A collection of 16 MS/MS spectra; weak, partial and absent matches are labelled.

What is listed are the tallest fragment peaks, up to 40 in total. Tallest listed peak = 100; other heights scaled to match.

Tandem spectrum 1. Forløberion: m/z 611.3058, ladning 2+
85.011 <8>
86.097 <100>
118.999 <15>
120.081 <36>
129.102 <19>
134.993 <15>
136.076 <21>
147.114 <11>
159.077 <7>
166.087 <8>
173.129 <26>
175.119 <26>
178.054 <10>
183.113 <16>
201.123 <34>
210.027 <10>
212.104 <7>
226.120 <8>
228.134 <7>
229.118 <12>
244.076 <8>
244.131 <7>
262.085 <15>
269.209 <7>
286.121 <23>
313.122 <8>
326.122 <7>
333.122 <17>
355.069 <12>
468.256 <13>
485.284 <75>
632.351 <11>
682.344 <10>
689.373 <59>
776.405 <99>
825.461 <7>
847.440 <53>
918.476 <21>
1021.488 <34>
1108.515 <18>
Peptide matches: not identified
Observed mass: 1220.597 Da

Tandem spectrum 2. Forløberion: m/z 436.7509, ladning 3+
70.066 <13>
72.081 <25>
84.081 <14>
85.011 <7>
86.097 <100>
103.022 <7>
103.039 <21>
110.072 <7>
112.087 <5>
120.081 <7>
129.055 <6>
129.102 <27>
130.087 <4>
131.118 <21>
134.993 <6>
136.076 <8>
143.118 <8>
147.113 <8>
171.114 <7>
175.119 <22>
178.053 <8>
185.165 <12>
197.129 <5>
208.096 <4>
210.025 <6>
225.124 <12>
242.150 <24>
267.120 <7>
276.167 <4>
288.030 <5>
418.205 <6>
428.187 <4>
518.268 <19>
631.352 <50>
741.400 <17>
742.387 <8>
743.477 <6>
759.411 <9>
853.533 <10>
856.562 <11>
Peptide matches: not identified
Observed mass: 1307.231 Da

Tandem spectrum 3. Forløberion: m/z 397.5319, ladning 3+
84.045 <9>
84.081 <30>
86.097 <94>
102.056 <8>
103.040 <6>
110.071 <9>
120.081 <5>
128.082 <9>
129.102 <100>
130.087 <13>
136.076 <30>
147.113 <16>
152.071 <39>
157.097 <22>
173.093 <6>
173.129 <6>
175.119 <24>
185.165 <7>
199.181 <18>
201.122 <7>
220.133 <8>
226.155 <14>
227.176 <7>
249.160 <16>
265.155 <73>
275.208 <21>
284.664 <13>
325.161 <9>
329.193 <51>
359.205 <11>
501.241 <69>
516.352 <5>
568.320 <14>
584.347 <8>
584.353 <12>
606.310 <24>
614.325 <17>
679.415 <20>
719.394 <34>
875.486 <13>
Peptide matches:
1. VAVAAATDMDAR (confidence 25%)
Observed mass: 1189.574 Da
Fragment matches:
y1 175.119
b7 584.347

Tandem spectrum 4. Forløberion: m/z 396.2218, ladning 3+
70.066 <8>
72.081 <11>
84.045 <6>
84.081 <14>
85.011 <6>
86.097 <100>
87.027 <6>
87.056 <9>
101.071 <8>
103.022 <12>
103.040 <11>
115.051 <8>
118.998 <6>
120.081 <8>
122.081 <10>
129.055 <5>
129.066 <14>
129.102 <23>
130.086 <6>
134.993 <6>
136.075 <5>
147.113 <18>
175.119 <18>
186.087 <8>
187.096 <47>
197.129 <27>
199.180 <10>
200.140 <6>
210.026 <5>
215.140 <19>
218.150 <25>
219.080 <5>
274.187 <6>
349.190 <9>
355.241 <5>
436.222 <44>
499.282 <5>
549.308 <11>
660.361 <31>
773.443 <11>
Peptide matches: no reliable match
Observed mass: 1185.644 Da

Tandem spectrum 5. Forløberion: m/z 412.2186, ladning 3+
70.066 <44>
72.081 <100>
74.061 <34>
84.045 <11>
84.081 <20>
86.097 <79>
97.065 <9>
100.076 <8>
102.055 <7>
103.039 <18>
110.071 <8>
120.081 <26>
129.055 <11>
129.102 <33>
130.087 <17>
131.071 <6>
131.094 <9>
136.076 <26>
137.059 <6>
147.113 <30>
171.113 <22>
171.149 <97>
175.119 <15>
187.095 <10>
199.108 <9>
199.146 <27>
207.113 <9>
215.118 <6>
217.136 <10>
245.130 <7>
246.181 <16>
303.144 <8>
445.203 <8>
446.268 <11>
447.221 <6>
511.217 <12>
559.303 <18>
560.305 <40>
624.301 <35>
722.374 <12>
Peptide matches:
1. VAGNFVSDVQAK (confidence 30%)
Observed mass: 1233.634 Da
Fragment matches:
V immonium 72.081
y1^2 74.061
Q-NH3 immonium 84.045
K-NH3 immonium 84.081
F immonium 120.081
y1-H2O 129.102
y1-NH3 130.087
y1 147.113
b2 171.113
y5 560.305

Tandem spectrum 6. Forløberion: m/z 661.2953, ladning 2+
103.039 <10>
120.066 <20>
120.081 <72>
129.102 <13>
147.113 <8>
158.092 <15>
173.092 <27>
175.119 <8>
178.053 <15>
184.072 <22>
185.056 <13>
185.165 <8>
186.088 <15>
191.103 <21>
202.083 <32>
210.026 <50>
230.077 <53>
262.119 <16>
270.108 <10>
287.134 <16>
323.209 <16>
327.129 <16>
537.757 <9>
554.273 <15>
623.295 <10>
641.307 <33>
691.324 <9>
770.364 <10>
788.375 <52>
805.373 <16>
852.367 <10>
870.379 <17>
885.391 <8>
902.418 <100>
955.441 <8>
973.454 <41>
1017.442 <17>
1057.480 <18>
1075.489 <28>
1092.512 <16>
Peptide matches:
1. GGDMRGGDMRGGR (confidence 55%)
Observed mass: 1320.576 Da
Fragment matches:
y1-NH3 158.092
y1 175.119
a3 202.083
b3 230.077
y10-H2O^2 537.757
y6 691.324
y8 805.373
y10-NH3 1075.489
y10 1092.512

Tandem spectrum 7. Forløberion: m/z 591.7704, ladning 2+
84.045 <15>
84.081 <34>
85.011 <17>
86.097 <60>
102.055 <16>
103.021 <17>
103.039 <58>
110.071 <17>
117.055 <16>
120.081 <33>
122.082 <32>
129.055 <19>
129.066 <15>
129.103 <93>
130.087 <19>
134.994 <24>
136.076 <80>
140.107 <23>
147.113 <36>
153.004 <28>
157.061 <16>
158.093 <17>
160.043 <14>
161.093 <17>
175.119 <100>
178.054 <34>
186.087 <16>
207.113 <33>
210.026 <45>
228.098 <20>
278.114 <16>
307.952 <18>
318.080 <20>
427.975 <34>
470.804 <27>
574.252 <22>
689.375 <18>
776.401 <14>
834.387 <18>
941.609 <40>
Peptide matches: unassigned
Observed mass: 1181.526 Da

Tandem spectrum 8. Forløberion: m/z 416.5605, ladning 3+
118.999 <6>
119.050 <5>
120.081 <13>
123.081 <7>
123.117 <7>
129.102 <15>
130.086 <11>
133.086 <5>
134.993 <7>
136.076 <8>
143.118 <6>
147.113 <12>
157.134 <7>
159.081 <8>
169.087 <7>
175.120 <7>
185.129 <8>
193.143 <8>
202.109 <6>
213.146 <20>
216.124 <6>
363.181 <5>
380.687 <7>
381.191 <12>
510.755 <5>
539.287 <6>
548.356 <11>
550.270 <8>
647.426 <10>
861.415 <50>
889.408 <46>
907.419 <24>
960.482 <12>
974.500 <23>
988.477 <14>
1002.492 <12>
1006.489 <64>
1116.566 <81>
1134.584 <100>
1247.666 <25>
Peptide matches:
1. IGNDNFVEVLK (confidence 40%)
Observed mass: 1246.660 Da
Fragment matches:
F immonium 120.081
y1-H2O 129.102
y1-NH3 130.086
a2 143.118
y1 147.113
y9^2 539.287
a8 861.415
b8 889.408
a9 960.482
b9 988.477
y10-H2O 1116.566
y10 1134.584
parent 1247.666

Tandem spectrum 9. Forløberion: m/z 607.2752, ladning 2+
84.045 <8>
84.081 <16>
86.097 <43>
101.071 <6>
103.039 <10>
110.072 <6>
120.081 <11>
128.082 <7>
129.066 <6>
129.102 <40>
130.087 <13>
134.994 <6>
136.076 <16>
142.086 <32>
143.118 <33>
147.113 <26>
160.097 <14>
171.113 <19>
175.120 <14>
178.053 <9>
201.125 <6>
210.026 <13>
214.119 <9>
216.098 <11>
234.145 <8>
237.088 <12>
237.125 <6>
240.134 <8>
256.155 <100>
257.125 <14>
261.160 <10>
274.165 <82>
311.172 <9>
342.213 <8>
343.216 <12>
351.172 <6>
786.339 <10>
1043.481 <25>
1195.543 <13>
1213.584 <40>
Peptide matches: no reliable match
Observed mass: 1212.536 Da

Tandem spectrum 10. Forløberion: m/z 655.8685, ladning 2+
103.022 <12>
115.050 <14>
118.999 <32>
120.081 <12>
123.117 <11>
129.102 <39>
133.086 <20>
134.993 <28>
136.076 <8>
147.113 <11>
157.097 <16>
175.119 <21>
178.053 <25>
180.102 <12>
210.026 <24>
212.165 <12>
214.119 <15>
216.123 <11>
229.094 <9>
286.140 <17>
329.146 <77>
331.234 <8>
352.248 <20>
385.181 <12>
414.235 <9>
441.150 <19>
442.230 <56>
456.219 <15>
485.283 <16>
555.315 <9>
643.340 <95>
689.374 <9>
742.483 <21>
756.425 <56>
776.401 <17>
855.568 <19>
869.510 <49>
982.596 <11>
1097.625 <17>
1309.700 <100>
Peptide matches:
1. VVENGEPAALLAK (confidence 40%)
Observed mass: 1309.722 Da
Fragment matches:
y1-H2O 129.102
y1 147.113
y3 331.234
a4 414.235
b4 442.230
y9 869.510

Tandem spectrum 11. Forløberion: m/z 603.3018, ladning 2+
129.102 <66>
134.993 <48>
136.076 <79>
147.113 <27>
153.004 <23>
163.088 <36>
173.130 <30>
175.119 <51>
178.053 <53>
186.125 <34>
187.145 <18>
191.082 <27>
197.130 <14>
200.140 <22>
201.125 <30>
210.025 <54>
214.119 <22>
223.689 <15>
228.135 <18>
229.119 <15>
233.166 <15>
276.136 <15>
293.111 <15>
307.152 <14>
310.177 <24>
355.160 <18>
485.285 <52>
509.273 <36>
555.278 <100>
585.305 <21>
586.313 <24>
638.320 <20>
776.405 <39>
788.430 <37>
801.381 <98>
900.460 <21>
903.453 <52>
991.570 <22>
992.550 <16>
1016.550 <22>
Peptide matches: not identified
Observed mass: 1204.589 Da

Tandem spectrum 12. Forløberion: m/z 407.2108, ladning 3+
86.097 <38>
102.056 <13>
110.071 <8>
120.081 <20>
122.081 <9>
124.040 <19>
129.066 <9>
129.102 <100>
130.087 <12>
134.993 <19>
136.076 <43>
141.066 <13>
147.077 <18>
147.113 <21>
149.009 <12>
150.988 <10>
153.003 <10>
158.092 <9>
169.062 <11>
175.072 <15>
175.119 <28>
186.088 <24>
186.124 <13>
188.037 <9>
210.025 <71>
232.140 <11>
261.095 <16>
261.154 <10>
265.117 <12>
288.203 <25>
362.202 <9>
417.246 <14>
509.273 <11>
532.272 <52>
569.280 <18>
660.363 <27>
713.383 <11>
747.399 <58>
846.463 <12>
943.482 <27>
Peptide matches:
1. GRPSGNAAFTNK (confidence 90%)
Error: +0.0 ppm; Backbone bonds with an ion: 5 of 11; Observed mass: 1218.611 Da
Fragment matches:
F immonium 120.081
y1-H2O 129.102
y1-NH3 130.087
y1 147.113
y2 261.154
y3 362.202
y4 509.273
b6 569.280

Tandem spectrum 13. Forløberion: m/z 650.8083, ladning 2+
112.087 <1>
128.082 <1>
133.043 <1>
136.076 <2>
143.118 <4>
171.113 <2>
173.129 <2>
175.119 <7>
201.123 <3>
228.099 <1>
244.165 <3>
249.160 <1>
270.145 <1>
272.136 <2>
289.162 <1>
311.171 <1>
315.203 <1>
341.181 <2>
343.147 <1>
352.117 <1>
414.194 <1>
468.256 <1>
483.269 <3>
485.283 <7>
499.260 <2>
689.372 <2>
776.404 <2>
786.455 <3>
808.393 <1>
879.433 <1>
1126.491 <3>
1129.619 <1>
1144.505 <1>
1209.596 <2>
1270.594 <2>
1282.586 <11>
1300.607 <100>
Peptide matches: none found
Observed mass: 1299.602 Da

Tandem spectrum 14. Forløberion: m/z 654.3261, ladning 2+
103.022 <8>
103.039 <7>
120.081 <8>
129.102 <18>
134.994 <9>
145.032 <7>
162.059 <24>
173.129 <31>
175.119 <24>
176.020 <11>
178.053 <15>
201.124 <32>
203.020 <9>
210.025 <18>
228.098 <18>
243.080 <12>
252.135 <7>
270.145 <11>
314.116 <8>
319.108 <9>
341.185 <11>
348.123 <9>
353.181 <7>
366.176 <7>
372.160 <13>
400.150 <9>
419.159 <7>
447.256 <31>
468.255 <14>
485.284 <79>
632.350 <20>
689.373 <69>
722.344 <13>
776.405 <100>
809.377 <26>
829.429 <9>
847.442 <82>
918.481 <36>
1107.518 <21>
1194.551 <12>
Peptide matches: no confident match
Observed mass: 1306.638 Da

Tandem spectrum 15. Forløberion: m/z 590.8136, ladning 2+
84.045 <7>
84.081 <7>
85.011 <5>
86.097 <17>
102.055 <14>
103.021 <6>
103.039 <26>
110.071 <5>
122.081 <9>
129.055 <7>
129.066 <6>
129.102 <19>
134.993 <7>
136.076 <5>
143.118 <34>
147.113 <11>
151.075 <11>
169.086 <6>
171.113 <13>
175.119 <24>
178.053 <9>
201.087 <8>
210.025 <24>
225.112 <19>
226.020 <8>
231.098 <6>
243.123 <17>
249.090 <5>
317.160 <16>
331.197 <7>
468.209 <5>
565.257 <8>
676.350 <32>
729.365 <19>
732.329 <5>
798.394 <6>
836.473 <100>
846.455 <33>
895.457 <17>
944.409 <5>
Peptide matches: unknown
Observed mass: 1179.613 Da

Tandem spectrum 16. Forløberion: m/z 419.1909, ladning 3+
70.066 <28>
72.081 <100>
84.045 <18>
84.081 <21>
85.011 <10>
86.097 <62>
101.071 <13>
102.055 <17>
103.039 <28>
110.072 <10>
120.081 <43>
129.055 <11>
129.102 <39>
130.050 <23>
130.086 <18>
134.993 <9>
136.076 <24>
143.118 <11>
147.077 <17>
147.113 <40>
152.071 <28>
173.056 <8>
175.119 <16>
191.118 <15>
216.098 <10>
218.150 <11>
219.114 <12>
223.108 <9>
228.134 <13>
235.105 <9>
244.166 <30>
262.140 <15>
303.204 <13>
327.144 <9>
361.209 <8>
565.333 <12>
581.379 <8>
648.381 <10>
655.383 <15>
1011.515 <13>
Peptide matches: no peptide assigned
Observed mass: 1254.551 Da

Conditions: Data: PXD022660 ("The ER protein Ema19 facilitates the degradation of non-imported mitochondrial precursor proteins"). Species listed for the study: Chlamydomonas reinhardtii and Saccharomyces cerevisiae. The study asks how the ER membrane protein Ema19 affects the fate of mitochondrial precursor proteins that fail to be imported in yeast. Proteolysis was carried out with trypsin. The data come from Q Exactive HF. Processing: isotope clusters collapsed and converted to charge 1; other peaks left as measured.